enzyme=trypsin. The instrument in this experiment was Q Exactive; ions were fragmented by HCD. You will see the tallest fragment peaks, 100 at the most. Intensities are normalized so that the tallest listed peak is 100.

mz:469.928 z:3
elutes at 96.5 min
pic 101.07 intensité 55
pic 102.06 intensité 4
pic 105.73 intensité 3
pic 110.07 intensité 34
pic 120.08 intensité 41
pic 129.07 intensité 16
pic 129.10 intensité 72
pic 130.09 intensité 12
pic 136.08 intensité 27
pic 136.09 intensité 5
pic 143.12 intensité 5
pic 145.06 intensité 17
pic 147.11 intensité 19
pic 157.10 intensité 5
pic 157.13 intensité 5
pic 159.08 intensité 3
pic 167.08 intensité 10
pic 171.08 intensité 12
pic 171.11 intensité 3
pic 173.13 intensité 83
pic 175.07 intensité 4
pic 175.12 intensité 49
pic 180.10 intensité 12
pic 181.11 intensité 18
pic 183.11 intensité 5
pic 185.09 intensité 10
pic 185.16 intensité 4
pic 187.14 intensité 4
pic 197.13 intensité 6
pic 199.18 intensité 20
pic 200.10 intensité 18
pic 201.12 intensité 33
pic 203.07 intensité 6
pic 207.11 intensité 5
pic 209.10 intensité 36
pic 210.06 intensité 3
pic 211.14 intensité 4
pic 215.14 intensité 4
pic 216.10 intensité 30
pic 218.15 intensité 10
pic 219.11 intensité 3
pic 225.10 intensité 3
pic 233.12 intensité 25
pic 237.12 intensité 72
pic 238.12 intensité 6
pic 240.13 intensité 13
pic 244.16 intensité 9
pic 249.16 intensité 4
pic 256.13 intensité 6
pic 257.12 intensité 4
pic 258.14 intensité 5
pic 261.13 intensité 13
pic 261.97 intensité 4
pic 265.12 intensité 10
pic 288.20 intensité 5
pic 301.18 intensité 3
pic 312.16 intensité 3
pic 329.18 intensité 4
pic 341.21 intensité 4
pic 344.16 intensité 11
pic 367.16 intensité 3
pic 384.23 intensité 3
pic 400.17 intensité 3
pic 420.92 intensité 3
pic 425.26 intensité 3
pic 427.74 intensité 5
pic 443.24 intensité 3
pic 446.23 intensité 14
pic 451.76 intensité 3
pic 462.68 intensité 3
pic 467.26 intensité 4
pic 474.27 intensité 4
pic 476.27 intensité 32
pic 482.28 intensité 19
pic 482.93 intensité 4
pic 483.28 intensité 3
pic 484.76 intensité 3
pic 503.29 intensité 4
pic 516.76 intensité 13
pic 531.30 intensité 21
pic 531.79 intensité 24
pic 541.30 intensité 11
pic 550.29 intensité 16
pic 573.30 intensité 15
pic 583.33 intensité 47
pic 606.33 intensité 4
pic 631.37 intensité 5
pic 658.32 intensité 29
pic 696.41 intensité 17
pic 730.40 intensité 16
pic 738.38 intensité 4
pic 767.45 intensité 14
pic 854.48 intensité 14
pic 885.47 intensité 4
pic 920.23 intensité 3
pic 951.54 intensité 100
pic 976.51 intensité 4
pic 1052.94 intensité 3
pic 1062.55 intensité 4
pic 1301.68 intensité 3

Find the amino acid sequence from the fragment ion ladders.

In neutral form, the 3+ precursor at m/z 469.928 has a mass of 1406.762 Da.

y ladder from the C-terminus, baseline water + proton = 19.018:
y1 175.12: +156.10 = R
y2 288.20: +113.08 = L/I
y3 425.26: +137.06 = H
y4 482.28: +57.02 = G
y5 583.33: +101.05 = T
y6 696.41: +113.08 = L/I
y7 767.45: +71.04 = A
y8 854.48: +87.03 = S
y9 951.54: +97.06 = P
What is left from the last y ion to MH+: 456.23 = an unread stretch

Series: b; read from: N-terminus; start: a proton (1.007):
b2 201.12: +200.11 = a gap consistent with L/I + S, or T + V
b3 258.14: +57.02 = G
b4 329.18: +71.04 = A

Joining the ladders at b 329.18 and y 951.54: 128.06 = Q

Combined: {200.11}GAQPSALTGHLR. These steps give only the mass of each gap. Leu and Ile weigh the same, so both are written L.

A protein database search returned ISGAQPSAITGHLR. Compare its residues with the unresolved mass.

IS accounts for the 200.11 gap (calc. 200.116).
Peptide mass: 1406.763 Da (calculated).

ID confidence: near certain, 99%
Peak identities: 951.54 -> y9 | 173.13 -> a2 | 101.07 -> Q immonium | 175.12 -> y1 | 583.33 -> y5 | 110.07 -> H immonium | 201.12 -> b2 | 476.27 -> y9++ | 216.10 -> int. SGA | 531.79 -> y10-NH3++ | 531.30 -> y10-H2O++ | 482.28 -> y4 | 696.41 -> y6 | 767.45 -> y7 | 854.48 -> y8 | 240.13 -> b3-H2O | 344.16 -> int. SGAQ | 238.12 -> int. PSA-H2O | 256.13 -> int. PSA | 288.20 -> y2 | 258.14 -> b3 | 427.74 -> y8++ | 183.11 -> b2-H2O | 329.18 -> b4 | 257.12 -> int. GAQ | 467.26 -> y9-H2O++ | 301.18 -> a4 | 425.26 -> y3 | 384.23 -> y7++